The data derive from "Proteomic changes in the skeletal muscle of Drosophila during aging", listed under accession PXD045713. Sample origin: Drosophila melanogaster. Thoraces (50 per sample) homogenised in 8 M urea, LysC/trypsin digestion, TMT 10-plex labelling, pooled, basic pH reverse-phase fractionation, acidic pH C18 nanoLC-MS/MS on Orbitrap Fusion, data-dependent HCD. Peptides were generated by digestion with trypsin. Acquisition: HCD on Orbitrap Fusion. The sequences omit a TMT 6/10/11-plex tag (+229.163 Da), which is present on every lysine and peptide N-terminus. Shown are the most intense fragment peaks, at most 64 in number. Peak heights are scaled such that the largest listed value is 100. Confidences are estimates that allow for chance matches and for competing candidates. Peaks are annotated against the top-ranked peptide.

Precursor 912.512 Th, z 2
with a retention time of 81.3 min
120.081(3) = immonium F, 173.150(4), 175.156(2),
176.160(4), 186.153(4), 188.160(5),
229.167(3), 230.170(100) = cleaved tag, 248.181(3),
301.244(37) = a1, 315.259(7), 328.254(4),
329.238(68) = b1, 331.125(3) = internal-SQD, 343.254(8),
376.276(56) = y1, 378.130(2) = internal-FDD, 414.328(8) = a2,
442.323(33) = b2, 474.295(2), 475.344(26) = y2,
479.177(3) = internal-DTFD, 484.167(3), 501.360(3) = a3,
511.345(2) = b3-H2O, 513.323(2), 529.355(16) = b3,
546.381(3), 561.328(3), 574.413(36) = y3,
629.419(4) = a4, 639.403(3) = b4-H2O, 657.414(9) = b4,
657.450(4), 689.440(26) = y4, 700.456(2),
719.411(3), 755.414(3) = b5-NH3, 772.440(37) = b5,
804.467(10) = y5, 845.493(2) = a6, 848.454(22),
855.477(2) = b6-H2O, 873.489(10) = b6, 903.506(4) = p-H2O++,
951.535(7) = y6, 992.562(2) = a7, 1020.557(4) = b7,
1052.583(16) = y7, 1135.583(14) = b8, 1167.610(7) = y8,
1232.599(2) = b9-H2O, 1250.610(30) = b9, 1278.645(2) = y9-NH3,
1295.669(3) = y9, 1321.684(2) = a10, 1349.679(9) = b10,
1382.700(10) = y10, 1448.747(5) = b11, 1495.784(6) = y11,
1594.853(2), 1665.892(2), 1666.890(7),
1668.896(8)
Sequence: VISQDTFDDVVK (99%)
PTMs: only the fixed ones
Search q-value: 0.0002
Protein: Armadillo repeat-containing protein 6 homolog (CG5721, Q7K486)
Location: 4-15
Taxon: Drosophila melanogaster
Neutral mass: 1823.009 Da
Residues the ladder does not order: none